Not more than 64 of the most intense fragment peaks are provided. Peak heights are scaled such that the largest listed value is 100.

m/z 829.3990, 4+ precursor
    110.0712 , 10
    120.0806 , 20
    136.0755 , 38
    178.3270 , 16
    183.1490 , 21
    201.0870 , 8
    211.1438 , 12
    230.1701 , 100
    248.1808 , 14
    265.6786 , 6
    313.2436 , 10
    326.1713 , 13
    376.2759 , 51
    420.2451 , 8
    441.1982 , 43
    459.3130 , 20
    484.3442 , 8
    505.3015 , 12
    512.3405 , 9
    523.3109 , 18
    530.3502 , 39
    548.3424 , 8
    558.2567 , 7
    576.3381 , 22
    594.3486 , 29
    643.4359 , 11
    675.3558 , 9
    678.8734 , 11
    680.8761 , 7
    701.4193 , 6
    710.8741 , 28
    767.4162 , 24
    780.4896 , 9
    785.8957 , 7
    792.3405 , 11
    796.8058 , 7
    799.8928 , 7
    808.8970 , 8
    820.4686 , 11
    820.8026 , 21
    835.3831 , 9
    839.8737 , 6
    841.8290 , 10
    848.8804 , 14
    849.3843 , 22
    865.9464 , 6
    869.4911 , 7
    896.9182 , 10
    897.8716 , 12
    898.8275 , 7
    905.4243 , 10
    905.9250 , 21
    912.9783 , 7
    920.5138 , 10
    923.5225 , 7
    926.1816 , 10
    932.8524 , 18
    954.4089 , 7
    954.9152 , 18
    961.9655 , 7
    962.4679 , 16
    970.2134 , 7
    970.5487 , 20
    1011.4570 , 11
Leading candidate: (tmt)-RRS(ph)LGDM(ox)S(ph)DEELLLPIDDYLAMK(tmt), probability 0.60
Observed mass: 3313.567 Da
Peak labels: cleaved tag 230.1701 | y1 376.2759 | imm(Y) 136.0755 | b12-H3PO4^2 M+1 849.3843 | b14-H3PO4^2 M+1 962.4679 | b12-H3PO4^2 848.8804 | b12^2 897.8716 | b11-H3PO4^2 792.3405 | b13-H3PO4^2 905.4243 | b14-H3PO4^2 961.9655 | b13^2 954.4089

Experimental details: Derived from Mus musculus. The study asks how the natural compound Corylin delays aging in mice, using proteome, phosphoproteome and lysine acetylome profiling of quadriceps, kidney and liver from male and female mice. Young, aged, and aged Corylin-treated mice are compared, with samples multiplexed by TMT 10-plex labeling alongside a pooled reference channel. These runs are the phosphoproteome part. The enzyme used for digestion was trypsin. Instrument of acquisition: Orbitrap Fusion Lumos.